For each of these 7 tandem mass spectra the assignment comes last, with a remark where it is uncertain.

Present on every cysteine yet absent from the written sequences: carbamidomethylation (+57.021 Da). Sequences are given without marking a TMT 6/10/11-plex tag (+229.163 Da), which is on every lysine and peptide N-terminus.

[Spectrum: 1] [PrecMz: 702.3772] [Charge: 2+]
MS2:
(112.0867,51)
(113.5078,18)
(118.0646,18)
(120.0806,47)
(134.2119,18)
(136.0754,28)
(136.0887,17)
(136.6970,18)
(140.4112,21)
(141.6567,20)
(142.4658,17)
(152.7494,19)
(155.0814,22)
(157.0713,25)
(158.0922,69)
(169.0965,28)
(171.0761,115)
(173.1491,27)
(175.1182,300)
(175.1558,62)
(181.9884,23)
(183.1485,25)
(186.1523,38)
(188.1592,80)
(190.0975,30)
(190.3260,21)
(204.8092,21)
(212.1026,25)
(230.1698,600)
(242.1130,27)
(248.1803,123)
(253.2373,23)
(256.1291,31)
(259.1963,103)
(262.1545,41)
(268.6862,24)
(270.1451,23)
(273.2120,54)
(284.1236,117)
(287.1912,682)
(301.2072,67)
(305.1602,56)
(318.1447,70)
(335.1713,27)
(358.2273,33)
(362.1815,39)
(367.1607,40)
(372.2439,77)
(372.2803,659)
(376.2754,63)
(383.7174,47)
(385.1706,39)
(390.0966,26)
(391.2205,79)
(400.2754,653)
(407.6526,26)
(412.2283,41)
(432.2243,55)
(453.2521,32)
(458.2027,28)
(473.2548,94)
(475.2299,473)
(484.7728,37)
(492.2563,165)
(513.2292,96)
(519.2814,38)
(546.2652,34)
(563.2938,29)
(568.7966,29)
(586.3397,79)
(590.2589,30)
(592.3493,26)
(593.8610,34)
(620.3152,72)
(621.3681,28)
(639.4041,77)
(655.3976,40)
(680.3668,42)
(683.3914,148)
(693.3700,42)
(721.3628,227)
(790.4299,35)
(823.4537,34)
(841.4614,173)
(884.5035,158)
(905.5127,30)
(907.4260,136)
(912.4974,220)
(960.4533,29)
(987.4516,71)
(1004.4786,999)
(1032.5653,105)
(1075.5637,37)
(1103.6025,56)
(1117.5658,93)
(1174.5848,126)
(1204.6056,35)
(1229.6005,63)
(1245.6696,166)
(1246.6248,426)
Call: GLPGETGAP[+15.9949]GFR (confidence 0.75)
Fragment matches:
* 112.0867 = Imm-R-NH3
* 120.0806 = Imm-F
* 155.0814 = internal PG
* 158.0922 = y1-NH3
* 171.0761 = internal P[+15.9949]G
* 175.1182 = y1
* 230.1698 = whole tag
* 242.1130 = internal GAP[+15.9949]
* 259.1963 = a1
* 284.1236 = internal PGE
* 287.1912 = b1
* 305.1602 = y2-NH3
* 318.1447 = internal P[+15.9949]GF
* 362.1815 = y3-NH3
* 372.2803 = a2
* 385.1706 = internal PGET
* 400.2754 = b2
* 475.2299 = y4-NH3
* 492.2563 = y4
* 513.2292 = internal PGETGA
* 546.2652 = y5-NH3
* 563.2938 = y5
* 620.3152 = y6
* 655.3976 = a5
* 683.3914 = b5
* 693.3700 = precursor-H2O²⁺
* 721.3628 = y7
* 823.4537 = b7-H2O
* 841.4614 = b7
* 884.5035 = a8
* 907.4260 = y9
* 912.4974 = b8
* 987.4516 = y10-NH3
* 1004.4786 = y10
* 1117.5658 = y11

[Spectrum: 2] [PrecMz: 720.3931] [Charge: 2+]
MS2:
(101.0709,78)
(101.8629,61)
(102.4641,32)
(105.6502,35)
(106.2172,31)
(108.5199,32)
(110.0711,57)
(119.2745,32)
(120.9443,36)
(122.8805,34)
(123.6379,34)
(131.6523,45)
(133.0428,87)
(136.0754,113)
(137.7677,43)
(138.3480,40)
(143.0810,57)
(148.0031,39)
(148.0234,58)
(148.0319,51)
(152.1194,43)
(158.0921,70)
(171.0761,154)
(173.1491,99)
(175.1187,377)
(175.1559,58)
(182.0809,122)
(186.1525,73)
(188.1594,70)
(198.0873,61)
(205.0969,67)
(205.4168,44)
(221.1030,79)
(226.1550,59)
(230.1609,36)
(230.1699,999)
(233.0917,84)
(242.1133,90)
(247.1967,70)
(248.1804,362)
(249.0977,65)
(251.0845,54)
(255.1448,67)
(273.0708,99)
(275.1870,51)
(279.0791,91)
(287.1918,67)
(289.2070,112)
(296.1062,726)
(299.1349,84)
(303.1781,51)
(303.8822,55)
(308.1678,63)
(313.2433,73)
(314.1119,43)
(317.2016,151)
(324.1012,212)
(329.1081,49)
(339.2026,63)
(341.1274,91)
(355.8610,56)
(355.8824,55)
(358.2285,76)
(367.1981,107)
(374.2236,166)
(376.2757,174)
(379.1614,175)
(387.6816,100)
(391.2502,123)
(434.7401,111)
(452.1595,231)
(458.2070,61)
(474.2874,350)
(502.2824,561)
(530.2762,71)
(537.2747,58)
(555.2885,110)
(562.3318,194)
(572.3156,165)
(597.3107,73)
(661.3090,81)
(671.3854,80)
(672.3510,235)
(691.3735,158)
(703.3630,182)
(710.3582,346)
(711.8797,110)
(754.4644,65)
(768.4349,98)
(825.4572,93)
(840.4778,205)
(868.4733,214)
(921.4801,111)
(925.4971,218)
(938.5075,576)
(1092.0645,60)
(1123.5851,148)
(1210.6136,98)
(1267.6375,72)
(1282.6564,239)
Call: SGQP[+15.9949]GPVGP[+15.9949]AGVR (confidence 0.75)
Fragment matches:
* 101.0709 = Imm-Q
* 158.0921 = y1-NH3
* 175.1187 = y1
* 230.1699 = whole tag
* 242.1133 = internal GP[+15.9949]A
* 289.2070 = a1
* 299.1349 = internal GQP[+15.9949]
* 317.2016 = b1
* 367.1981 = internal P[+15.9949]GPV
* 374.2236 = b2
* 474.2874 = a3
* 502.2824 = b3
* 555.2885 = y6-NH3
* 572.3156 = y6
* 671.3854 = y7
* 672.3510 = b5
* 711.8797 = precursor-NH3²⁺
* 768.4349 = y8
* 825.4572 = y9
* 840.4778 = a7
* 868.4733 = b7
* 921.4801 = y10-NH3
* 925.4971 = b8
* 938.5075 = y10
* 1123.5851 = y12

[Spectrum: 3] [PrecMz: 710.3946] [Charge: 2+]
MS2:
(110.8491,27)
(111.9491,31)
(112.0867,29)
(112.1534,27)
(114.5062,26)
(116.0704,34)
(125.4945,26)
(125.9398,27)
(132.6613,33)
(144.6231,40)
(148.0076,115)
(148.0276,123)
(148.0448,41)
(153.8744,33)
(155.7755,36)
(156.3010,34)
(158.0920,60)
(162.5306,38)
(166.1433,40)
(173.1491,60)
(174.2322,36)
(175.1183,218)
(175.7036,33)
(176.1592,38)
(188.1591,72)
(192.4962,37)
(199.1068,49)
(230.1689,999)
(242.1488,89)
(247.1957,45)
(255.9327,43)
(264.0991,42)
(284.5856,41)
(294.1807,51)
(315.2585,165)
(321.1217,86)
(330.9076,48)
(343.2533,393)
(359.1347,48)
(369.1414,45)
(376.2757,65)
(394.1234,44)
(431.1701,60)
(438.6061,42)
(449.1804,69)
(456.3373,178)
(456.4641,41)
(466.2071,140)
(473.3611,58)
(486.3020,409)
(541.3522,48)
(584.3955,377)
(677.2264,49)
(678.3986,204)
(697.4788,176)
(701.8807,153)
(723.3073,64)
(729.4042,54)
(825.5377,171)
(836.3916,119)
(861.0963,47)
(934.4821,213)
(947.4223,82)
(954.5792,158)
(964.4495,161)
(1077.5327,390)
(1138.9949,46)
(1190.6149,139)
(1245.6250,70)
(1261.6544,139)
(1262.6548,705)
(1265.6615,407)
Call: LLQLQEQM[+31.9898]R (confidence 0.90)
Fragment matches:
* 112.0867 = Imm-R-NH3
* 158.0920 = y1-NH3
* 175.1183 = y1
* 230.1689 = whole tag
* 315.2585 = a1
* 321.1217 = y2-NH3
* 343.2533 = b1
* 449.1804 = y3-NH3
* 456.3373 = b2
* 466.2071 = y3
* 584.3955 = b3
* 697.4788 = b4
* 701.8807 = precursor-NH3²⁺
* 723.3073 = y5
* 825.5377 = b5
* 836.3916 = y6
* 947.4223 = y7-NH3
* 954.5792 = b6
* 964.4495 = y7
* 1077.5327 = y8

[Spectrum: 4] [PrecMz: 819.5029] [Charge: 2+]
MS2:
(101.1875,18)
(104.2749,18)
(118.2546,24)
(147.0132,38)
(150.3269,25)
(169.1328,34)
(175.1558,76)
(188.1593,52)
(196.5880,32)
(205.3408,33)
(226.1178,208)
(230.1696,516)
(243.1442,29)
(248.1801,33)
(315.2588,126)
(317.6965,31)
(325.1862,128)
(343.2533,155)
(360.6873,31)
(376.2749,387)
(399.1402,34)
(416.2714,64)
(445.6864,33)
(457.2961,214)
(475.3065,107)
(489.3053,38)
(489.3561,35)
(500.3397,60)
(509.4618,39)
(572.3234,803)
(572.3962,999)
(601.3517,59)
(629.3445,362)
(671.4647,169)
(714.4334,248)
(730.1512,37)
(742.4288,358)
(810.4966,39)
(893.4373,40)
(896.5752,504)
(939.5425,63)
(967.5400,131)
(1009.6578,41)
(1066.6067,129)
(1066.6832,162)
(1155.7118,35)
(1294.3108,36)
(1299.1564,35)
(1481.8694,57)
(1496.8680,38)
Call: LNN[+0.9840]GIPQVPVK (confidence 0.99)
Fragment matches:
* 226.1178 = internal PQ
* 230.1696 = whole tag
* 315.2588 = a1
* 325.1862 = internal PQV
* 343.2533 = b1
* 376.2749 = y1
* 457.2961 = b2
* 572.3234 = b3
* 572.3962 = y3
* 601.3517 = a4
* 629.3445 = b4
* 671.4647 = y4
* 714.4334 = a5
* 742.4288 = b5
* 810.4966 = precursor-H2O²⁺
* 896.5752 = y6
* 939.5425 = a7
* 967.5400 = b7
* 1009.6578 = y7
* 1066.6067 = b8
* 1066.6832 = y8

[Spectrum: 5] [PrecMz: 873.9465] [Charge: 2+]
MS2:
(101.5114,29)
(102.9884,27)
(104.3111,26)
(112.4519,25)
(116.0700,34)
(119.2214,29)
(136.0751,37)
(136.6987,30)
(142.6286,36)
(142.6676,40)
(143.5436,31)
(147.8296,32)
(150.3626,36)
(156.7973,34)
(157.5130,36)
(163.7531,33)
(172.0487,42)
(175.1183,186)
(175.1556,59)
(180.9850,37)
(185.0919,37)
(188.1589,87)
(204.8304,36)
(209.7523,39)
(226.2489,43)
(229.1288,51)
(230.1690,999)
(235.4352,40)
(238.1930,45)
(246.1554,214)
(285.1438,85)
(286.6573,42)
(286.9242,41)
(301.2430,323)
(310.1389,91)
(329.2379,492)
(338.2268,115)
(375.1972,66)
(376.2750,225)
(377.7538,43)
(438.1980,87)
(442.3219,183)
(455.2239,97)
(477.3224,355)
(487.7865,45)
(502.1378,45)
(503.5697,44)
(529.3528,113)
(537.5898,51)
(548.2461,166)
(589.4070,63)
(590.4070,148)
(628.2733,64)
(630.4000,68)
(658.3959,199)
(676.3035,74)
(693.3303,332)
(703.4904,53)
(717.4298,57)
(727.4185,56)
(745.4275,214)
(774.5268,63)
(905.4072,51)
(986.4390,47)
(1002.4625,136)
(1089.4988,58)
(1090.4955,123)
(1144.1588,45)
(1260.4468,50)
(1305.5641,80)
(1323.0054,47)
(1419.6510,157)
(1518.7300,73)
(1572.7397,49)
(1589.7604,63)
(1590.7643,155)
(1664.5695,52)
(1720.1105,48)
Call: VISESPPDQW[+3.9949]EAR (confidence 0.90)
Fragment matches:
* 175.1183 = y1
* 229.1288 = y2-NH3
* 230.1690 = whole tag
* 246.1554 = y2
* 301.2430 = a1
* 310.1389 = internal PPD
* 329.2379 = b1
* 375.1972 = y3
* 438.1980 = internal PPDQ
* 442.3219 = b2
* 529.3528 = b3
* 548.2461 = y4-NH3
* 628.2733 = internal PPDQW[+3.9949]
* 630.4000 = a4
* 658.3959 = b4
* 676.3035 = y5-NH3
* 693.3303 = y5
* 717.4298 = a5
* 727.4185 = b5-H2O
* 745.4275 = b5
* 905.4072 = y7
* 1002.4625 = y8
* 1089.4988 = y9
* 1305.5641 = y11

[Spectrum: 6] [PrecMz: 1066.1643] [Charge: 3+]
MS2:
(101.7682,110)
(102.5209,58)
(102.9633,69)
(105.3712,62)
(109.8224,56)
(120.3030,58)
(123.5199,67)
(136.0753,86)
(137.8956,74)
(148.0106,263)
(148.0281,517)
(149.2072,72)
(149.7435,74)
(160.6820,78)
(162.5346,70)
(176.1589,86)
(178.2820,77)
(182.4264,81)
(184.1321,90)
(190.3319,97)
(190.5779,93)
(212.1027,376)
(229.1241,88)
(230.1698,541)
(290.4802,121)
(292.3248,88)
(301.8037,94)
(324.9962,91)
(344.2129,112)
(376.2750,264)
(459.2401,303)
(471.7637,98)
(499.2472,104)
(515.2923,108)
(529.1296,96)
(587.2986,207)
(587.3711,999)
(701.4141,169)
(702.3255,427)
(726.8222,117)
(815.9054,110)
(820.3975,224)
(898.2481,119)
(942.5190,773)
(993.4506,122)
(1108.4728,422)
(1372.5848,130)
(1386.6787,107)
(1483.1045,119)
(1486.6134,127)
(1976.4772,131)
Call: NDQDTW[+3.9949]DYTNPNLSGQGDPGSNPNK (confidence 0.90)
Fragment matches:
* 136.0753 = Imm-Y
* 212.1027 = internal NP
* 230.1698 = whole tag
* 344.2129 = b1
* 376.2750 = y1
* 459.2401 = b2
* 471.7637 = y7²⁺
* 587.2986 = b3
* 587.3711 = y3
* 701.4141 = y4
* 702.3255 = b4
* 942.5190 = y7
* 993.4506 = b6
* 1108.4728 = b7
* 1372.5848 = b9
* 1386.6787 = y12

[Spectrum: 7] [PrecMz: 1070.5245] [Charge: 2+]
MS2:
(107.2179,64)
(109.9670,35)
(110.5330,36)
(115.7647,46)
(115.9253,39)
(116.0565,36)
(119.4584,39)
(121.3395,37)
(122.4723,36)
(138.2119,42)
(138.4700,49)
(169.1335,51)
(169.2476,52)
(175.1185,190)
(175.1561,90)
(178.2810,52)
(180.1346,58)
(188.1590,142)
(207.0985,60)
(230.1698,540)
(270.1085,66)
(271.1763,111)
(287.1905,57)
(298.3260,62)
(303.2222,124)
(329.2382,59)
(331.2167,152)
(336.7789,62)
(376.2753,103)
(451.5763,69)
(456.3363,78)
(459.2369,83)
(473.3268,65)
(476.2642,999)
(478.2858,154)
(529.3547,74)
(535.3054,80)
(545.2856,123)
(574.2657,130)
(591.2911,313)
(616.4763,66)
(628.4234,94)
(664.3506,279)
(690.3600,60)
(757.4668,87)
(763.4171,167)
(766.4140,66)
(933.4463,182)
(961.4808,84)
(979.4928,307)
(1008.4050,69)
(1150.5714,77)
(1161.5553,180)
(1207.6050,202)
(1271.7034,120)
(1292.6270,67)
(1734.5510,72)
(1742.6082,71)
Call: TFGEVTDLDNEVN[+0.9840]GMLR (confidence 0.99)
Fragment matches:
* 175.1185 = y1
* 230.1698 = whole tag
* 271.1763 = y2-NH3
* 303.2222 = a1
* 331.2167 = b1
* 459.2369 = y4-NH3
* 476.2642 = y4
* 478.2858 = b2
* 535.3054 = b3
* 574.2657 = y5-NH3
* 591.2911 = y5
* 664.3506 = b4
* 690.3600 = y6
* 763.4171 = b5
* 933.4463 = y8
* 961.4808 = b7-H2O
* 979.4928 = b7
* 1161.5553 = y10
* 1207.6050 = b9

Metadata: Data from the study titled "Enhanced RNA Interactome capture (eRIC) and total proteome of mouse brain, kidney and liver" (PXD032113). Organism: Mus musculus. Digested with trypsin. The instrument used was Orbitrap Fusion Lumos.